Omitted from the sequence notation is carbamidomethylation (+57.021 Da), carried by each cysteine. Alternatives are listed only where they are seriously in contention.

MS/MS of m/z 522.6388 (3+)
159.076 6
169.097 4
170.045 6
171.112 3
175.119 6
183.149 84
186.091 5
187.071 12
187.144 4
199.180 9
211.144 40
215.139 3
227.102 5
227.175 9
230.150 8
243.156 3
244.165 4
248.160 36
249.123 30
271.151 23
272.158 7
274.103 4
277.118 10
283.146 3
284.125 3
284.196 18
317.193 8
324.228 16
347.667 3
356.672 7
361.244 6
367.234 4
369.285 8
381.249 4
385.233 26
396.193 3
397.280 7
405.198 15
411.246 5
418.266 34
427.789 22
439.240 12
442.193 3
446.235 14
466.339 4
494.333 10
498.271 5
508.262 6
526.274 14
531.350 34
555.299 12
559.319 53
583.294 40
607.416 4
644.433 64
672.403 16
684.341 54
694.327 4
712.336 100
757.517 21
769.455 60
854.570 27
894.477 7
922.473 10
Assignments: y2 at 248.160; y3 at 361.244; y4 at 418.266; y5 at 531.350; y6 at 644.433; y7 at 757.517; y8 at 854.570; y8²⁺ at 427.789; b3 at 271.151; b5 at 439.240; b6 at 526.274; b7 at 583.294; b8 at 712.336; b8²⁺ at 356.672; b9²⁺ at 405.198; b10 at 922.473; y2-H2O at 230.150; b6-H2O at 508.262; b7-H2O²⁺ at 283.146; b8-H2O at 694.327; b8-H2O²⁺ at 347.667; b9-H2O²⁺ at 396.193; a3 at 243.156; a5 at 411.246; a7 at 555.299; a8 at 684.341; a10 at 894.477; AS internal at 159.076; PA internal at 169.097; LG internal at 171.112; PI-CO internal at 183.149; GE internal at 187.071; IT-CO internal at 187.144; IL-CO internal at 199.180; PI internal at 211.144; IT internal at 215.139; EP internal at 227.102; IL internal at 227.175; GIT internal at 272.158; SGE internal at 274.103; GEP internal at 284.125; LLG internal at 284.196; PIL internal at 324.228; ILLG internal at 397.280; PASGE internal at 442.193; PILLG internal at 494.333; PILLGI internal at 607.416
Peptide call: GGRPASGEPILLGITK
Confidence in the match: confident, 99%
Molecular formula: C69H120N20O21
Theoretical neutral mass: 1564.8937 Da
Cleavages seen: 11 of 15
Protein match: DNA-directed RNA polymerase subunit beta' (rpoC, Q5LMQ6)
Protein's organism: Ruegeria pomeroyi
Neutral mass: 1564.895 Da

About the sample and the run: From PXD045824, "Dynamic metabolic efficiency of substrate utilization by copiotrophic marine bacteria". Species in the dataset: Alteromonas macleodii and Ruegeria pomeroyi DSS-3. Sample details: strain: DSS-3; material: cells; medium: glucose + acetate. Peptides were generated by digestion with trypsin. MS instrument: Orbitrap Fusion.